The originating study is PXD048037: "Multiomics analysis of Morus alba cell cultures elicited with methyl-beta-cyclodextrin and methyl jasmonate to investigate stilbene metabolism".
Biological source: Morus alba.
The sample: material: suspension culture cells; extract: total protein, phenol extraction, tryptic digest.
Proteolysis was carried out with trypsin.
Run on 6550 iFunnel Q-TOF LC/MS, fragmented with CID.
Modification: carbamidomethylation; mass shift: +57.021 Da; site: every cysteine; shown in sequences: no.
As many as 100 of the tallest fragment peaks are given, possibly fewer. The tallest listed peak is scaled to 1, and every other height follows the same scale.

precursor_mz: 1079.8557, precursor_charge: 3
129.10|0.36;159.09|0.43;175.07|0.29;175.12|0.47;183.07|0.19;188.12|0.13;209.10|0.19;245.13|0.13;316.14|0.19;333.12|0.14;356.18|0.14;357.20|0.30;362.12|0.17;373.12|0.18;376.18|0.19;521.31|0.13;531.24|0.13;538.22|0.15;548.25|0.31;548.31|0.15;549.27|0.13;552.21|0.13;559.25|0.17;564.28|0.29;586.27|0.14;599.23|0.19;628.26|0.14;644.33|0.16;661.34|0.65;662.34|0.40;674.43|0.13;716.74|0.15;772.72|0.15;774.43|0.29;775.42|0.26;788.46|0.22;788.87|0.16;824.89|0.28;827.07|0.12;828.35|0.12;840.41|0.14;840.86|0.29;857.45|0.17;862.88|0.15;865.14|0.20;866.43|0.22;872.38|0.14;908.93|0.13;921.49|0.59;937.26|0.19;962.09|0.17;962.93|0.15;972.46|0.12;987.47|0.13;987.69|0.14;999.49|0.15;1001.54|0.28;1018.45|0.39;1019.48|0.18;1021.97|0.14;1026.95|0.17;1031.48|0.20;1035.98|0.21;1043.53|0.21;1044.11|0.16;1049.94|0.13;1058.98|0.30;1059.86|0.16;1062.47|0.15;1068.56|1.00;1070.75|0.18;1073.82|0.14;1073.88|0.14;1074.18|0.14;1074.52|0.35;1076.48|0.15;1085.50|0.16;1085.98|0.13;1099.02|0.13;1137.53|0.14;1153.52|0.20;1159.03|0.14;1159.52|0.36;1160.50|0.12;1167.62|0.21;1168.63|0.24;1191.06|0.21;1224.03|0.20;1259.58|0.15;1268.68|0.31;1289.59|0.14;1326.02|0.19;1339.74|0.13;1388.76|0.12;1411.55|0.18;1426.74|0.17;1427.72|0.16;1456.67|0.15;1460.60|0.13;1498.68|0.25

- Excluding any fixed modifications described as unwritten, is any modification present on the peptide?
  None to report.

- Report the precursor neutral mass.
  Take the m/z, subtract 1.00728, multiply what remains by 3, and you get 3236.545 Da.

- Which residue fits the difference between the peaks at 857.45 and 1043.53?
  It works out to 186.08, which fits tryptophan (W) (residue mass 186.08).

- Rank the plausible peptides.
  LKDTWNVWSEYGNMSSATVFFILNQMR
Estimated probability: 99%
Alternatives: -

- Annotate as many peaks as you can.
  - y1, 175.12
- y4, 548.25
- y5, 661.34
- y6, 774.43
- y7, 921.49
- y8, 1068.56
- y9, 1167.62
- y10, 1268.68
- y11, 1339.74
- y12, 1426.74
- y20(2+), 1191.06
- y25(2+), 1498.68
- b7, 857.45
- b8, 1043.53
- b14(2+), 862.88
- b18(2+), 1035.98
- b19(2+), 1085.50
- b20(2+), 1159.03
- y3-NH3(2+), 209.10
- y4-NH3, 531.24
- y5-NH3, 644.33
- b7-NH3, 840.41
- b13-NH3(2+), 788.87
- b18-H2O(2+), 1026.95
- b19-H2O(2+), 1076.48
- precursor-NH3(3+), 1074.18
- internal NMS, 333.12
- internal FFIL, 521.31
- imm(W), 159.09
- precursor-NH3(3+)+i, 1074.52
- y9+i, 1168.63

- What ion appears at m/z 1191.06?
  What appears at m/z 1191.06 is y20(2+), namely the last 20 residues (WSEYGNMSSATVFFILNQMR), charge 2+.

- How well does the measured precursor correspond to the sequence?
  Theoretical m/z 1079.8547; mass error +0.9 ppm.

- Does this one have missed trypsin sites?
  1, located after K2.